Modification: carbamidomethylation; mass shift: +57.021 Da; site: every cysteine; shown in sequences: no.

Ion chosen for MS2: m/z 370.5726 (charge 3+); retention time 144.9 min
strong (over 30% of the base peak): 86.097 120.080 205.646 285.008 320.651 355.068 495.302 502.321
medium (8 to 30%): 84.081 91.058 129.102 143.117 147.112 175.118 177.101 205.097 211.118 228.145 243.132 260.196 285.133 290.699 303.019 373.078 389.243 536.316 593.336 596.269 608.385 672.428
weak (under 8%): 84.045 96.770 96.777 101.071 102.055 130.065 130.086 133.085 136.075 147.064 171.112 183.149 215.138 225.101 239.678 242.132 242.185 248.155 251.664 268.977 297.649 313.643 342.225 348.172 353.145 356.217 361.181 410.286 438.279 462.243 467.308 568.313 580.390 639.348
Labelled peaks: {"86.097": "immonium L/I", "495.302": "b5", "502.321": "y4", "260.196": "y2", "608.385": "b6", "147.112": "y1", "129.102": "y1-H2O", "84.081": "immonium K-NH3", "211.118": "b2-NH3", "228.145": "b2", "672.428": "y6", "580.390": "a6", "130.086": "y1-NH3", "438.279": "b4", "102.055": "immonium E", "467.308": "a5", "410.286": "a4", "251.664": "y4++", "248.155": "b5++", "84.045": "immonium E-H2O", "356.217": "int LLE", "242.185": "y2-H2O"}
Peptide: ARPIGLLELK, 0.99
Precursor mass error: -0.8 ppm
Explained intensity: 39%
Bonds covered: 6 of 9
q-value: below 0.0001
Measured neutral mass: 1108.696 Da
Order taken from the database: A1-R2, P3-I4, L7-E8

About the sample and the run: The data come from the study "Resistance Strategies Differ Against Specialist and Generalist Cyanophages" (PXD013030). The sample: organism: Synechococcus; treatment: cyanophage infection. Enzyme used for proteolysis: trypsin. Instrument and fragmentation method: Q Exactive, HCD.